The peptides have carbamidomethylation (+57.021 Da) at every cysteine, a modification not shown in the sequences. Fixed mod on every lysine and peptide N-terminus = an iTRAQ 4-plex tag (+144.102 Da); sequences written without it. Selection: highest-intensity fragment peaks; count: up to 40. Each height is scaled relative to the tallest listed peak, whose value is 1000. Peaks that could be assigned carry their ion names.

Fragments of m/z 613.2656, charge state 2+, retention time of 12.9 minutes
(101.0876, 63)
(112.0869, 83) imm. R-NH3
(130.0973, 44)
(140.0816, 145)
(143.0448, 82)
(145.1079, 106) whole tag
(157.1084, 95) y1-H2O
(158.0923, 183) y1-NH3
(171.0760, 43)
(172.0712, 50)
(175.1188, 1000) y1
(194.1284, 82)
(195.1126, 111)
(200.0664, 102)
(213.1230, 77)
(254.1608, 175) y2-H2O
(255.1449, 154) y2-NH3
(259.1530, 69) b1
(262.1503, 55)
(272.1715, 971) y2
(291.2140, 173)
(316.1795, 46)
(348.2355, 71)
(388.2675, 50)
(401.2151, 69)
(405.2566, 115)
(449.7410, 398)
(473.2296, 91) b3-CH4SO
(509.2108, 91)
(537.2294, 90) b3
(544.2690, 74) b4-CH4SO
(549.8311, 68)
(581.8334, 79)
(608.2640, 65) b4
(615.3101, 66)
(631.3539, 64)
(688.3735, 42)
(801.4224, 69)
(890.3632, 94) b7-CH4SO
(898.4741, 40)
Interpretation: NMM[+15.9949]AACDPR (prob. 60%); or NM[+15.9949]MAACDPR (prob. 40%)

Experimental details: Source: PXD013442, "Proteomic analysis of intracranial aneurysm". organism=Homo sapiens. Recorded for this sample: material: brain vessel tissue; groups in itraq mix: control and three intracranial aneurysm subgroups (pooled). Protease for the digest: trypsin. Acquisition details: instrument LTQ Orbitrap, fragmentation HCD.